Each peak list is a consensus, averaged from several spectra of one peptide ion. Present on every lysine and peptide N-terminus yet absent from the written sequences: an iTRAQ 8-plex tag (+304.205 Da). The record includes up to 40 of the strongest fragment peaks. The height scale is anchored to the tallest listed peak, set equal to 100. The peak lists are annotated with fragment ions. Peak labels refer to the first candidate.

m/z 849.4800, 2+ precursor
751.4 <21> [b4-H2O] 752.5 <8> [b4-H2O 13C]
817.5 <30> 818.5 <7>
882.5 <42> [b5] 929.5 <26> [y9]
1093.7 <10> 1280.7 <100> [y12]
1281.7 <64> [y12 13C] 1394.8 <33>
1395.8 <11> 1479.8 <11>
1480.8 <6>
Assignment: ITSYLPSGGPFVR, probability 0.90
Modified residues: only the fixed ones | Formula: C72[13C]7H124N19[15N]O21 | Calculated monoisotopic mass: 1696.9455 Da | Protein: Biotin carboxylase, chloroplastic (CAC2, O04983) | Organism: Arabidopsis thaliana | Residues whose order the peaks leave open: T2-Y4, P6-R13

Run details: The sample originates from Arabidopsis thaliana. Method used for fragmentation: CID. Low-resolution MS/MS; allow 0.5 m/z on fragment masses.